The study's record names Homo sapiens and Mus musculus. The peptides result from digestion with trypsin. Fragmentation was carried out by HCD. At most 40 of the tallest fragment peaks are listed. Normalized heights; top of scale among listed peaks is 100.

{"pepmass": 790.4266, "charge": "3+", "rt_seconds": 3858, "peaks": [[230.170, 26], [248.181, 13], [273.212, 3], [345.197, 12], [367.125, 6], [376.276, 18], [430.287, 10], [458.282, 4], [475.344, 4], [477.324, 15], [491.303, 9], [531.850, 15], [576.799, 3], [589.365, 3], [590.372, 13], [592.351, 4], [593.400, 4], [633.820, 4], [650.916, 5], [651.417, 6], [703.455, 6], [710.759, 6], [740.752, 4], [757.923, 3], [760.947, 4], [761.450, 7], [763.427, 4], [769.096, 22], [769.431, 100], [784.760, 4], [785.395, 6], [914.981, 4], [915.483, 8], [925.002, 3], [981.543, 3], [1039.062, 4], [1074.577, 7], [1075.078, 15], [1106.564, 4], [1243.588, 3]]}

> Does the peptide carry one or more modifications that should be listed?
Yes, it carries a TMT 6/10/11-plex tag on the N-terminus, oxidation on M3, a TMT 6/10/11-plex tag on K10 and a TMT 6/10/11-plex tag on K14.

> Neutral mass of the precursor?
2368.258 Da. Working: subtract the proton mass 1.00728 from the m/z, then multiply by 3.

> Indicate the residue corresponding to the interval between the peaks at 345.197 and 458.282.
The spacing comes out at 113.085. That corresponds to leucine or isoleucine (L/I), residue mass 113.084.

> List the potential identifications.
[+229.1629]-DIM[+15.9949]EDTIEDK[+229.1629]LDTK[+229.1629]
Confidence: confident

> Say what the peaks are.
376.28 [y1 +K[+229.1629]], 477.32 [y2 +T], 592.35 [y3 +D], 531.85 [y5++ +K[+229.1629]L], 589.37 [y6++ +D], 760.95 [y9++ +TIE], 345.20 [b1 +[+229.1629]-D], 458.28 [b2 +I], 1243.59 [b9-CH4SO], 430.29 [a2], 769.10 [p-CH4SO+++], 784.76 [p-NH3+++], 230.17 [whole tag]

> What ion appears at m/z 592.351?
The ion observed at m/z 592.351 is y3. It represents the last 3 residues (DTK), charge 1+.

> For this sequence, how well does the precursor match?
That is an error of -3.0 ppm, since the calculated m/z is 790.4290.